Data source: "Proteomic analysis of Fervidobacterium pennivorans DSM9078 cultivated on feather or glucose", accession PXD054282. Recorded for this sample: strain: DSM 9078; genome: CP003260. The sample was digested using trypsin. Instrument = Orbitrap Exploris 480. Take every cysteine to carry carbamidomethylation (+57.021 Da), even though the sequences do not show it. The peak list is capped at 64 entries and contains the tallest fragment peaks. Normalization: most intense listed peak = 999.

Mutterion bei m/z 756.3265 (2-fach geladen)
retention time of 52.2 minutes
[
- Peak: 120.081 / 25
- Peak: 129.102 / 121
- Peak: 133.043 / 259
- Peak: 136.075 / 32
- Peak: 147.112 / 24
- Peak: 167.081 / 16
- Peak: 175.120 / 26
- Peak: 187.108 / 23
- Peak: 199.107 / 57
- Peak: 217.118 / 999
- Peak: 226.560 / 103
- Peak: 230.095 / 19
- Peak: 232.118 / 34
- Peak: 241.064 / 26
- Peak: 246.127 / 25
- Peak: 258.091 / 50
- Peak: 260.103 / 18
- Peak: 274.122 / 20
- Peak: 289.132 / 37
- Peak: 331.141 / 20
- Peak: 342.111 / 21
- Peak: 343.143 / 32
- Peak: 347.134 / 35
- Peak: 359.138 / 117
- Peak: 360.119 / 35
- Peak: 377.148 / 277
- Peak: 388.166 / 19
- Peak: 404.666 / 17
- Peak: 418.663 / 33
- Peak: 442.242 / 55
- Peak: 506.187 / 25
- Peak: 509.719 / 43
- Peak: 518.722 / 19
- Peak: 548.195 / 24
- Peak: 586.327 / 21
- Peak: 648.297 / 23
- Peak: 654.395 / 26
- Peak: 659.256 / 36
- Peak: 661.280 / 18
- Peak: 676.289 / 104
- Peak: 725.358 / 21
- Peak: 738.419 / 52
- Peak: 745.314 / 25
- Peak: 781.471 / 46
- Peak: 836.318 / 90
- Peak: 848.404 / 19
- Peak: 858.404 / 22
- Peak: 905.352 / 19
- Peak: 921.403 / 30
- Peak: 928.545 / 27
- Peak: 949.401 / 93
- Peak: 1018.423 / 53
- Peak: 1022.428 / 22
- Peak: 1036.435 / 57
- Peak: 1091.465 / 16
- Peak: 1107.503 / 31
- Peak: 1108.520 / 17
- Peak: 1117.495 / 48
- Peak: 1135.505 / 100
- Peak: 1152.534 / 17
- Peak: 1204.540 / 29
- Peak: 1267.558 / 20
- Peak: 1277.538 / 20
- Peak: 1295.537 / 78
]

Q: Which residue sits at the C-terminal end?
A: Threonine (T)

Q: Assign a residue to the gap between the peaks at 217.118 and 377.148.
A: For a gap of 160.030, the match is cysteine (C) with carbamidomethylation, with residue mass 160.031.

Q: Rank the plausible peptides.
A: CKGCGLCISVCPT
Posterior probability: 98%

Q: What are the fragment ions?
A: 133.043 (a1), 187.108 (SV internal), 199.107 (y2-H2O), 217.118 (y2), 230.095 (CP-CO internal), 246.127 (LC-CO internal), 258.091 (CP internal), 260.103 (VC internal), 274.122 (LC internal), 289.132 (b2), 331.141 (CGL internal), 359.138 (y3-H2O), 377.148 (y3), 388.166 (GCGL internal), 418.663 (b7++), 506.187 (b4), 509.719 (b9-H2O++), 518.722 (b9++), 648.297 (a6), 659.256 (b6-NH3), 676.289 (b6), 836.318 (b7), 921.403 (a8), 949.401 (b8), 1018.423 (b9-H2O), 1036.435 (b9), 1107.503 (a10), 1117.495 (b10-H2O), 1135.505 (b10), 1295.537 (b11)

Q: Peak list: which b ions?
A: b2, b4, b6, b7, b8, b9, b10 and b11.

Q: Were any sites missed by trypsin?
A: 1, on the C-terminal side of K2.